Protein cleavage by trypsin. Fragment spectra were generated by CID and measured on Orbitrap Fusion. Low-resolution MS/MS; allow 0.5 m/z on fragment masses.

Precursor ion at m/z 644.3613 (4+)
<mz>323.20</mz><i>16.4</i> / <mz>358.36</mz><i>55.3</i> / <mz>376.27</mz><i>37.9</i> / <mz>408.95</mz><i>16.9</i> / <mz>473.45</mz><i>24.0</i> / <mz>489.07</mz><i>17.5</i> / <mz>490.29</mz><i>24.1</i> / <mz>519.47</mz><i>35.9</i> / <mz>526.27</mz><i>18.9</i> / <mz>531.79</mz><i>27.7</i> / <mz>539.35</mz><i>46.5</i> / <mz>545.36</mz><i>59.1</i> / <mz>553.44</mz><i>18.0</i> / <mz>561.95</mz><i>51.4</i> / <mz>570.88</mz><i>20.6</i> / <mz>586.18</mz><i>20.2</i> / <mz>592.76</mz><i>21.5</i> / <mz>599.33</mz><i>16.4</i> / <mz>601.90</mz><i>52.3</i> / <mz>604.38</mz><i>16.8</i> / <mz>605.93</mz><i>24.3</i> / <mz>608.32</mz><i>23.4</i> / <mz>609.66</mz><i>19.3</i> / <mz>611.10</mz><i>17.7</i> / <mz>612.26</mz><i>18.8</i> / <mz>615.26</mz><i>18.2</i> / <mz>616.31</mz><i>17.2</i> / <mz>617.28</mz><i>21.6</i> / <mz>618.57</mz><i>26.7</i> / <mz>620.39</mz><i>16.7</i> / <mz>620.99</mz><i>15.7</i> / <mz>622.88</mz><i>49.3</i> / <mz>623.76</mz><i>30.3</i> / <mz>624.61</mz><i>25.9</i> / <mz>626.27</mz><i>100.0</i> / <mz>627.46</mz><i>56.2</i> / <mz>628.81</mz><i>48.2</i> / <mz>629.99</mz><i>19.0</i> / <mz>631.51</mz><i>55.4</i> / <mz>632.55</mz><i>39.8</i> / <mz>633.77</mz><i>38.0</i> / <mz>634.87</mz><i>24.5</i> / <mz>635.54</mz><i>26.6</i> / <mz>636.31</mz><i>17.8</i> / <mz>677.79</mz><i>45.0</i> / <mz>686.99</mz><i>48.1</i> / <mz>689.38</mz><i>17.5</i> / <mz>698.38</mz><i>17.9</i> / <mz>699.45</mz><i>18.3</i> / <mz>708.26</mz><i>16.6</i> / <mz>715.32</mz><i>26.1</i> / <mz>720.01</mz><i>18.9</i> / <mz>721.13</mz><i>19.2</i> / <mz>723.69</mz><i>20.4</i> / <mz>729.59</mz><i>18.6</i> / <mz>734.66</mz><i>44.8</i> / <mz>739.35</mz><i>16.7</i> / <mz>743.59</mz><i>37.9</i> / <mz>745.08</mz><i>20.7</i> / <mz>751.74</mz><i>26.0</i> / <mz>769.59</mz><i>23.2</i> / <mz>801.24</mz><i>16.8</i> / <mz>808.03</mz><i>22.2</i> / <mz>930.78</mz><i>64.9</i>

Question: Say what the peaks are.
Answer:
y1 +K[+229.1629]: 376.27
y2 +N: 490.29
y3 +Q: 618.57
y4 +P: 715.32
y5 2+ +T: 408.95
y10 2+: 743.59
y13 3+ +YNL: 626.27
b4: 699.45
b10 2+: 751.74
b13 2+ +EQT: 930.78
y4-NH3: 698.38
y1-H2O or y4 2+: 358.36
y8 2+ or b8 2+: 601.90
y9 2+ or b9 2+: 686.99

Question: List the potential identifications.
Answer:
  [+229.1629]-DQLIYNLLK[+42.0106]EEQTPQNK[+229.1629], probability 99%